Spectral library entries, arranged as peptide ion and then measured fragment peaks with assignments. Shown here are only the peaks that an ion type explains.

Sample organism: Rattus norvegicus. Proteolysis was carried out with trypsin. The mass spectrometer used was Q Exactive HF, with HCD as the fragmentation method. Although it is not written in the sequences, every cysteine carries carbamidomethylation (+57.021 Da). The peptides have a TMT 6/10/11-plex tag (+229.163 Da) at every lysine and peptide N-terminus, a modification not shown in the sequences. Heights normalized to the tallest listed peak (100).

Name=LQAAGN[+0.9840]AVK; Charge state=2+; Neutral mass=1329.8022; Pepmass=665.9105
Mass,Intensity,annotation
230.171,100,tag ion
315.261,17,a_1
343.255,33,b_1
376.277,59,y_1
471.312,24,b_2
475.349,12,y_2
542.354,11,b_3
546.381,63,y_3
613.388,10,b_4
657.402,17,parent-NH3++
718.432,10,y_5
785.439,49,b_6
789.466,13,y_6
860.507,11,y_7
Estimated probability: 99%

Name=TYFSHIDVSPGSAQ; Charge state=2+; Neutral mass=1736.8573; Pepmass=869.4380
Mass,Intensity,annotation
110.072,10,Imm-H
147.077,15,y_1
155.082,5,internal-PG
218.114,9,y_2
224.103,5,internal-SPG-H2O
230.170,10,tag ion
242.114,14,internal-SPG
313.151,23,internal-PGSA
329.146,5,internal-SPGS
441.212,8,y_5-H2O
459.221,100,y_5
546.253,22,y_6
547.280,55,b_7++
596.815,17,b_8++
631.326,20,b_9-H2O++
640.331,23,b_9++
641.347,12,b_3
717.369,5,b_11++
728.383,16,b_4
751.878,9,b_12-H2O++
787.396,6,b_13-H2O++
837.445,8,a_5
865.442,29,b_5
978.526,15,b_6
1093.554,41,b_7
1164.627,6,a_8
1192.625,20,b_8
1261.645,19,b_9-H2O
1279.656,22,b_9
Estimated probability: 99%